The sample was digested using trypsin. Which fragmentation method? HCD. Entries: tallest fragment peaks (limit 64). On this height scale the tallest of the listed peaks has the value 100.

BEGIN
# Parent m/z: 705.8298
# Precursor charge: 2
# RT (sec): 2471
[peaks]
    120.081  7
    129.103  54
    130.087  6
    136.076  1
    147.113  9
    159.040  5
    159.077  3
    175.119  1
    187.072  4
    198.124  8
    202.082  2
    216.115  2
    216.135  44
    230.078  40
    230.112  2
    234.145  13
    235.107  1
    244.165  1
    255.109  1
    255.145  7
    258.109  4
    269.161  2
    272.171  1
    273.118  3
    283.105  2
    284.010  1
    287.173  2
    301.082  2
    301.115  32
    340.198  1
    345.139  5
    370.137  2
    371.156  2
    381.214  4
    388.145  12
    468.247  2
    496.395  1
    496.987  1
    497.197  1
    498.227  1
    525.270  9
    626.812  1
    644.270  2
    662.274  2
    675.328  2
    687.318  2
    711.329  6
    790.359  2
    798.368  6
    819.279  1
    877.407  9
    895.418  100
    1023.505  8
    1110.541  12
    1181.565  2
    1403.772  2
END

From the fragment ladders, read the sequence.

For precursor m/z 705.8298 and charge 2+: neutral mass 1409.645 Da.

y ladder from the C-terminus, baseline water + proton = 19.018:
y1 147.113: +128.095 = K
y2 234.145: +87.032 = S
y3 381.214: +147.069 = F
y4 468.247: +87.033 = S
y5 525.270: +57.023 = G
y7 711.329: +186.059 = tentatively A + D, or E + G, order unknown
y8 798.368: +87.039 = S
y9 895.418: +97.050 = P
y10 1023.505: +128.087 = K
y11 1110.541: +87.036 = S
Difference between MH+ and the last y ion: 300.11 = tentatively H + Y, or N + W, order unknown

b series read N-terminus first; origin at a proton (1.007):
b1 159.040: +158.033 = D with the terminal +43.01
b2 230.078: +71.038 = A
b3 301.115: +71.037 = A
b4 388.145: +87.030 = S

Together the steps give [Carbamyl]-DAASKPS<gap 186.059>GSFSK, with each open stretch written as its mass.

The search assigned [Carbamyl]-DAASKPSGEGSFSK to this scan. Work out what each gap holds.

GE accounts for the 186.059 gap (calc. 186.064).
Whole peptide: calculated 1409.642 Da, measured 1409.645.

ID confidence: very high, 99%
Matched peaks: 120.081 immonium F; 129.103 y1-H2O; 130.087 y1-NH3; 147.113 y1; 159.040 b1; 159.077 int AS; 187.072 int GE; 202.082 a2; 216.135 y2-H2O; 230.078 b2; 230.112 int AAS; 234.145 y2; 235.107 int SF; 269.161 int ASK-H2O; 273.118 a3; 283.105 b3-H2O; 287.173 int ASK; 301.115 b3; 370.137 b4-H2O; 371.156 int PSGE; 381.214 y3; 388.145 b4; 468.247 y4; 498.227 b5-H2O; 525.270 y5; 626.812 y13^2+; 711.329 y7; 798.368 y8; 877.407 y9-H2O; 895.418 y9; 1023.505 y10; 1110.541 y11